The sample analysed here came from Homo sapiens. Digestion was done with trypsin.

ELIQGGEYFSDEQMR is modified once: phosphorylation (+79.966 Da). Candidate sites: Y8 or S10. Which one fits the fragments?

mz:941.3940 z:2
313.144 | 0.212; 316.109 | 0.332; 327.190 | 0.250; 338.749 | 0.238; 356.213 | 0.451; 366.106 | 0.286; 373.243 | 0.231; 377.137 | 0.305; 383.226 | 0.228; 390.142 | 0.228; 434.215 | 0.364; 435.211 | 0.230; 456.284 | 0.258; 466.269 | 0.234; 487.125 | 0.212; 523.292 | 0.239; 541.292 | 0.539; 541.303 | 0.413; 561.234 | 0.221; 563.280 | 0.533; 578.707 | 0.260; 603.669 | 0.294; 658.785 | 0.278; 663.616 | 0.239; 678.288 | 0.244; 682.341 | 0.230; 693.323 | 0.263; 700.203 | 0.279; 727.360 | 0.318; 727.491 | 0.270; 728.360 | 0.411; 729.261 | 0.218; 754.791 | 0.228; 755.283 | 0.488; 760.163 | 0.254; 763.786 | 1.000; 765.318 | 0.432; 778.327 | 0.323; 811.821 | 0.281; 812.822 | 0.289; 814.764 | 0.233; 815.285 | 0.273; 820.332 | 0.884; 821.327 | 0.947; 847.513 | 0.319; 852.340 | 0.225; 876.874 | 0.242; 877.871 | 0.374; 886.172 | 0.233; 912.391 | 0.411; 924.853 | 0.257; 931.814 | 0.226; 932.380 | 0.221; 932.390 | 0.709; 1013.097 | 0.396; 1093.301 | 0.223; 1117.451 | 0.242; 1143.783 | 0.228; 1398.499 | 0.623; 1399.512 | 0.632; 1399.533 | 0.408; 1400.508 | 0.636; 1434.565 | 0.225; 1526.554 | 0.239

The modification lies on Y8, hence ELIQGGEY[Phospho]FSDEQMR. The observation of y6 at 765.318, y7 at 912.391 and b9 at 1117.451 is consistent with Y8 and inconsistent with S10.

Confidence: near certain
Identified fragments:
mz,ion
356.213,b3
434.215,y3
466.269,b4-18
487.125,int(GGEY[Phospho])
523.292,b5-18
541.303,b5
678.288,y5
727.360,b7
754.791,y12-18^2
755.283,y12-17^2
763.786,y12^2
765.318,y6
811.821,y13-17^2
820.332,y13^2
876.874,y14^2
912.391,y7
932.380,prec-18^2
1117.451,b9
1398.499,y11
1399.512,y11 M+1
1400.508,y11 M+2
1526.554,y12